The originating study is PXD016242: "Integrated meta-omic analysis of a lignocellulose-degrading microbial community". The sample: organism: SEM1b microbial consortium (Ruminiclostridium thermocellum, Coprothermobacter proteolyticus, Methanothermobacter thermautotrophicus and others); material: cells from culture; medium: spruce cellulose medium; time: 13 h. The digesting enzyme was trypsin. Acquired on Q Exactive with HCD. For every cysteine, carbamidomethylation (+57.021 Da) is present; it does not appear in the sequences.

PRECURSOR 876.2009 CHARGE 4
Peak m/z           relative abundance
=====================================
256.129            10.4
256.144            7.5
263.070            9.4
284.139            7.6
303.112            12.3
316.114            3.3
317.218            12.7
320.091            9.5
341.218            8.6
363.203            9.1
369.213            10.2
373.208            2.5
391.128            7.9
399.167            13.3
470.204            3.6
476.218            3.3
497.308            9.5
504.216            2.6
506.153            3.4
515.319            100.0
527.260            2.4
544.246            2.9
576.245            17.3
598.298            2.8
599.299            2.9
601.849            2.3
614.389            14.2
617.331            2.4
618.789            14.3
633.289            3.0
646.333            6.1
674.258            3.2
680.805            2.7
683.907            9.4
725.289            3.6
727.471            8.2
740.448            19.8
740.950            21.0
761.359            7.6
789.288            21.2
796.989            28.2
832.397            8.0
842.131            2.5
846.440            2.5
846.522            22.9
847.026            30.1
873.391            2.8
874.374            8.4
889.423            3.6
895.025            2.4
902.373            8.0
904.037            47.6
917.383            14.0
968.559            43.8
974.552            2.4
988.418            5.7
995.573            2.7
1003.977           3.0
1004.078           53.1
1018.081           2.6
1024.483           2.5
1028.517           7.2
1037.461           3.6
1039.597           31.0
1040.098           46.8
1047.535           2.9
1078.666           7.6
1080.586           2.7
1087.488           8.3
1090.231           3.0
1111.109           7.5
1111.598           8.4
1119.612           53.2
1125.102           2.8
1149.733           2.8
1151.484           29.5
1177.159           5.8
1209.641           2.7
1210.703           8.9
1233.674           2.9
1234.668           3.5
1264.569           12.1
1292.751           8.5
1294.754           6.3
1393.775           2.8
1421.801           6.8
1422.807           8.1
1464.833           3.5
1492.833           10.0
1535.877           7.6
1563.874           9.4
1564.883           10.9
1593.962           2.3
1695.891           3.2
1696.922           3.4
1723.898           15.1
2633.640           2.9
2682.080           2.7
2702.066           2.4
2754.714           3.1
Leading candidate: YAKPWDAGM(+15.99)DICAAEDVIIRPGETVIVPTGLK (high, 99%)
Mods: oxidation on M9 | Elemental formula: C156H249N39O48S2 | Theoretical neutral mass: 3500.7684 Da | Intensity explained: 72% | Cleavages seen: 21 of 31 | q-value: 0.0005 | Source protein: dUTP diphosphatase (Cthe_2085, A3DH63) | Taxon: Acetivibrio thermocellus
Peak identities:
515.32,y_5
1119.61,y_21^2
1004.08,y_19^2
904.04,y_17^2
1040.10,y_20^2+i
968.56,y_18^2
1039.60,y_20^2
847.03,y_16^2+i
1151.48,b_10
796.99,y_15^2
846.52,y_16^2
740.95,y_14^2+i
740.45,y_14^2
576.25,b_10^2
614.39,y_6
399.17,PWD internal
317.22,y_3
303.11,CAA internal
1264.57,b_11
256.13,PTG internal
369.21,PTGL internal
497.31,y_5-18
320.09,GM(+15.99)D internal
263.07,M(+15.99)D internal
683.91,y_13^2
363.20,b_3
1210.70,y_12
1087.49,b_10-64
727.47,y_7
832.40,b_7
391.13,DAGM(+15.99) internal
761.36,b_6
284.14,PW internal
256.14,PW-28 internal
646.33,b_5
889.42,b_8
470.20,PWDA internal
316.11,AED internal
674.26,PWDAGM(+15.99) internal
1233.67,y_23^2
995.57,y_19-17^2
895.03,y_17-18^2
527.26,KPWD internal